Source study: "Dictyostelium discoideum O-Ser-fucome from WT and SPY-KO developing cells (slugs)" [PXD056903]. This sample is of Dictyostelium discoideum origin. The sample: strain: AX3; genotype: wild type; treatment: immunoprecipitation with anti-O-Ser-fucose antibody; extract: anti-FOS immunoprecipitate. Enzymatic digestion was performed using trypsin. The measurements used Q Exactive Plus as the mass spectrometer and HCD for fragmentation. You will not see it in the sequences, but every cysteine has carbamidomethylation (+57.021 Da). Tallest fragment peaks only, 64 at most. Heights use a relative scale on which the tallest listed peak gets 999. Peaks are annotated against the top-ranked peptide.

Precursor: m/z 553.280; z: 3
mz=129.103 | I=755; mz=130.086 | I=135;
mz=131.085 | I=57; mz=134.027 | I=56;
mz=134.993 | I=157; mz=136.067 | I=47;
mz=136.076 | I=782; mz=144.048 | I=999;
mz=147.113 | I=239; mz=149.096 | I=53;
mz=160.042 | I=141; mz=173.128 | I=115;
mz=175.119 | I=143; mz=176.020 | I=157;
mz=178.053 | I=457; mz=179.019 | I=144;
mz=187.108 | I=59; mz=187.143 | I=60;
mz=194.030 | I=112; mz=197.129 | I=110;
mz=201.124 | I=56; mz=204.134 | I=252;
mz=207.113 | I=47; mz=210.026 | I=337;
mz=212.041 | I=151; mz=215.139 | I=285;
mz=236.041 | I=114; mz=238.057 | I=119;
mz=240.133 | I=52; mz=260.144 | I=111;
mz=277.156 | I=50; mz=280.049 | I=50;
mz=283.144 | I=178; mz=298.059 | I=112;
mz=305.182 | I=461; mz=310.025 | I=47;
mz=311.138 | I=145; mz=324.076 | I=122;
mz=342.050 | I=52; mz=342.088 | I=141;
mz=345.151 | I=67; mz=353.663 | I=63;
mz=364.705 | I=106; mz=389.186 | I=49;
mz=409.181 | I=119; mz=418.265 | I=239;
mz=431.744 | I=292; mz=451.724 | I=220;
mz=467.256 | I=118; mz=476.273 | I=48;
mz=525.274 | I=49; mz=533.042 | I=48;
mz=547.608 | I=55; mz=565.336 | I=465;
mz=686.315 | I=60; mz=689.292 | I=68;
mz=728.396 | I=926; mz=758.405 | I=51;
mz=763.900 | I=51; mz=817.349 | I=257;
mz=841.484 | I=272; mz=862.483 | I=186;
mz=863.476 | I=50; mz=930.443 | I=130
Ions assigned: y1+ 147.113 | y2+ 204.134 | y3+ 305.182 | y4+ 418.265 | y5+ 565.336 | y6+ 728.396 | y6++ 364.705 | y7+ 841.484 | y13++ 763.900 | b2+ 260.144 | b3+ 389.186 | b6+ 689.292 | b6++ 345.151 | b7+ 817.349 | b7++ 409.181 | b8+ 930.443 | y1-H2O+ 129.103 | y1-NH3+ 130.086 | y2-NH3+ 187.108 | y4-NH3++ 201.124 | y8-H2O++ 476.273 | precursor-NH3+++ 547.608 | int IT-CO 187.143 | int IT-H2O 197.129 | int IT 215.139 | int IY 277.156 | int YF-CO 283.144 | int YF 311.138 | int YFIT 525.274 | imm(Y) 136.076
Candidates, best first:
- MKEGQDQIYFITGK | 0.99
Modified residues: none
Monoisotopic mass: 1656.8181 Da
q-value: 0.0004
Species: Dictyostelium discoideum
Precursor neutral mass: 1656.818 Da
Residues the ladder does not order: G4-D6